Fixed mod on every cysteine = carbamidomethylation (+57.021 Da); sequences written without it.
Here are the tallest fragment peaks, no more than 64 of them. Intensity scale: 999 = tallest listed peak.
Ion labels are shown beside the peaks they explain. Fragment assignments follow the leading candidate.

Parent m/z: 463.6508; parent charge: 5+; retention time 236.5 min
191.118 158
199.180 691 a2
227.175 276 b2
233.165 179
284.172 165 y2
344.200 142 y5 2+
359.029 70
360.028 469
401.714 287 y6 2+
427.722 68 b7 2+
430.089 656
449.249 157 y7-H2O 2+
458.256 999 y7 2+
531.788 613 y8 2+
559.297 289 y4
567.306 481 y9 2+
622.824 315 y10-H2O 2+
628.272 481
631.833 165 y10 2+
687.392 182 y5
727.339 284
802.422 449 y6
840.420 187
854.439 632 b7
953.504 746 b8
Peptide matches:
#1 ILFVHEDVVEAFLDKFQHK	0.99
Elemental formula: C110H164N26O29
Monoisotopic mass: 2313.2158 Da
Matched intensity: 73%
Bonds covered: 11 of 18
Source protein: Glyceraldehyde-3-phosphate dehydrogenase (PP_3443, Q88HB7)
Location: 323-341
Taxon: Pseudomonas putida
Measured neutral mass: 2313.218 Da
Order not shown by the fragments: F3-D7, F16-Q17, H18-K19

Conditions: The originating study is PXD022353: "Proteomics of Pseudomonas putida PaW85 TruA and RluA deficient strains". In terms of species, the sample is from Pseudomonas putida KT2440. Recorded for this sample: strain: PaW85 (KT2440 isogenic); material: whole cells; genotype: truA deletion; medium: M9 glucose + casamino acids; time: mid-log phase. Cleavage enzyme: trypsin. Instrument for these spectra: LTQ Orbitrap XL.